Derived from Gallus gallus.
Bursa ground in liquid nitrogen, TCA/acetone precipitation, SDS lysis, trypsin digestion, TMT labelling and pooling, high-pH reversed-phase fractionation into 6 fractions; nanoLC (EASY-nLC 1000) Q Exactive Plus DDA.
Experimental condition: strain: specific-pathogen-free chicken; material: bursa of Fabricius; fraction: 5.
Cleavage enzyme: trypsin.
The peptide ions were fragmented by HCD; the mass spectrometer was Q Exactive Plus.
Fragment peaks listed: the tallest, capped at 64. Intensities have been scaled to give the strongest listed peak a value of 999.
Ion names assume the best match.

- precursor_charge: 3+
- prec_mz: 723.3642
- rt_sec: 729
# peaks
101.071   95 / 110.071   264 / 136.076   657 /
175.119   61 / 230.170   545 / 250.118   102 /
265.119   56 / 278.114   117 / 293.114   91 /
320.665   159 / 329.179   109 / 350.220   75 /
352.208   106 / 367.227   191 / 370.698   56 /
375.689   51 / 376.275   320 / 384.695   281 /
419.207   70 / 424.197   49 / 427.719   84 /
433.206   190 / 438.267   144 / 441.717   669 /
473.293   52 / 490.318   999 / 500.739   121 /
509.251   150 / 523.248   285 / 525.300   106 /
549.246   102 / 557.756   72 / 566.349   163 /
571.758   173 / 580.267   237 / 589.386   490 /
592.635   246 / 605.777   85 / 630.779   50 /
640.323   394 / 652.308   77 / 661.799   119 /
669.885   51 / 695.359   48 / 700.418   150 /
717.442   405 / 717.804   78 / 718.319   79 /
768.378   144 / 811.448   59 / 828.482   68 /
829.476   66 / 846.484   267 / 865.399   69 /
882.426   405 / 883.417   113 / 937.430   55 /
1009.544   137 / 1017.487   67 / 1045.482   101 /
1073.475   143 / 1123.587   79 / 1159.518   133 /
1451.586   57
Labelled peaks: 376.275 -> y1, 490.318 -> y2, 589.386 -> y3, 717.442 -> y4, 846.484 -> y5, 1009.544 -> y6, 1123.587 -> y7, 367.227 -> b1, 438.267 -> b2, 525.300 -> b3, 640.323 -> b4, 320.665 -> b4²⁺, 768.378 -> b5, 384.695 -> b5²⁺, 882.426 -> b6, 441.717 -> b6²⁺, 1045.482 -> b7, 523.248 -> b7²⁺, 1159.518 -> b8, 580.267 -> b8²⁺, 661.799 -> b9²⁺, 473.293 -> y2-NH3, 700.418 -> y4-NH3, 828.482 -> y5-H2O, 375.689 -> b5-H2O²⁺, 865.399 -> b6-NH3, 433.206 -> b6-NH3²⁺, 571.758 -> b8-NH3²⁺, 717.804 -> b10-NH3²⁺, 1017.487 -> a7, 250.118 -> int. NY-CO, 265.119 -> int. YE-CO, 278.114 -> int. NY, 293.114 -> int. YE, 101.071 -> immonium Q, 110.071 -> immonium H, 136.076 -> immonium Y, 230.170 -> whole tag
Candidate peptides:
  [+229.1629]-HASDQNYNYEQVNK[+229.1629] 99%
Modifications: a TMT 6/10/11-plex tag on the N-terminus and a TMT 6/10/11-plex tag on K14
Error: +0.4 ppm
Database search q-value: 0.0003
Taxon: Gallus gallus
Residues whose order the peaks leave open: none